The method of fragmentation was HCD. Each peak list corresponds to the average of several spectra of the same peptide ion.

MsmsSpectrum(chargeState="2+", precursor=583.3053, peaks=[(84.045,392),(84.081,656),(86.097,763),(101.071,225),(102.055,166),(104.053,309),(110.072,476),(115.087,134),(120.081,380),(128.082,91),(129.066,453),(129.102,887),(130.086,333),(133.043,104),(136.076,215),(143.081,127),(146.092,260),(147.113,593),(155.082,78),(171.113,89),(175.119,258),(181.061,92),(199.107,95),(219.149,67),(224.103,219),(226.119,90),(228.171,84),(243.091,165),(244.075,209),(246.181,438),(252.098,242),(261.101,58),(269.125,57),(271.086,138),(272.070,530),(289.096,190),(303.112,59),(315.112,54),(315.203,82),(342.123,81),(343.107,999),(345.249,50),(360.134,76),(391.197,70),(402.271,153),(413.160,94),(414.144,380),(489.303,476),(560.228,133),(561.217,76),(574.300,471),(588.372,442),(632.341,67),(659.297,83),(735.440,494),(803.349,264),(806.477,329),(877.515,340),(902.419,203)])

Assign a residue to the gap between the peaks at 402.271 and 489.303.
A gap of 87.032 fits serine (S), residue mass 87.032.

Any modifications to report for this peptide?
Yes, carbamidomethylation on C2.

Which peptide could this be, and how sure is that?
QC[Carbamidomethyl]AAFVSGVVK - 0.99

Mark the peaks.
147.11 (y_1+); 246.18 (y_2+); 345.25 (y_3+); 402.27 (y_4+); 489.30 (y_5+); 588.37 (y_6+); 735.44 (y_7+); 806.48 (y_8+); 877.52 (y_9+); 289.10 (b_2+); 360.13 (b_3+); 129.10 (y_1-H2O+); 130.09 (y_1-NH3+); 228.17 (y_2-H2O+); 271.09 (b_2-H2O+); 272.07 (b_2-NH3+); 342.12 (b_3-H2O+); 343.11 (b_3-NH3+); 413.16 (b_4-H2O+); 414.14 (b_4-NH3+); 560.23 (b_5-H2O+); 561.22 (b_5-NH3+); 659.30 (b_6-H2O+); 803.35 (b_8-H2O+); 902.42 (b_9-H2O+); 101.07 (a_1+); 261.10 (a_2+); 574.30 (p-H2O++); 115.09 (int. AA-CO); 143.08 (int. AA); 303.11 (int. C[Carbamidomethyl]AA); 391.20 (int. FVSG); 84.05 (imm(Q-NH3)); 84.08 (imm(K-NH3)); 120.08 (imm(F)); 133.04 (imm(C(cam)))

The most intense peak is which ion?
The peak at m/z 343.107 belongs to b_3-NH3+, i.e. the first 3 residues (QCA), charge 1+ after loss of ammonia.

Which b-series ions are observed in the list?
b2 and b3.